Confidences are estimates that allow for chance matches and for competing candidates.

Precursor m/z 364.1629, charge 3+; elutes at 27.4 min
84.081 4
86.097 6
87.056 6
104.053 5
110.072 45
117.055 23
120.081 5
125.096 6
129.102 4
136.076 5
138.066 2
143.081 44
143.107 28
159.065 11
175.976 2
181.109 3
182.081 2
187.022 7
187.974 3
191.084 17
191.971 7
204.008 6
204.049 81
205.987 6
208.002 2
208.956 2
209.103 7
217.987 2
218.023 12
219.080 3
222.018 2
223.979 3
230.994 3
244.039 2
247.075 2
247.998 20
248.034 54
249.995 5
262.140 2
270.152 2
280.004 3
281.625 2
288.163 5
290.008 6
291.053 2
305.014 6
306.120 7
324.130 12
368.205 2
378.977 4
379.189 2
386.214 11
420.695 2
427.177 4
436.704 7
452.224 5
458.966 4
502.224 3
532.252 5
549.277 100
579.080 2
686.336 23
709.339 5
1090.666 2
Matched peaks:
87.06,immonium N
104.05,immonium M
110.07,immonium H
136.08,immonium Y
182.08,y1
191.08,a2
219.08,b2
324.13,internal DAH
368.21,internal PNR
379.19,y6++
436.70,y7++
452.22,y3
502.22,y8++
532.25,y4-NH3
549.28,y4
686.34,y5
Proposed sequence: SMDAHPNRY (confidence 99%)
Elemental formula: C45H67N15O15S | Calculated mass: 1089.4662 Da | Precursor error: +0.6 ppm | Explained intensity: 36% | Bond coverage: 7 of 8 | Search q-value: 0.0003 | Protein: Protein argonaute-2 (AGO2, Q9UKV8) | Residues: 617-625 | Organism: Homo sapiens | Stretches of unproven order: N7-R8

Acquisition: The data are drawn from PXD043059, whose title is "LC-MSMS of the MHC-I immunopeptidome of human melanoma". Origin (species): Homo sapiens. Sample details: extract: MHC class I immunoprecipitated peptides. Which protease was used? None; the peptides were measured undigested. Note that the instrument was orbitrap.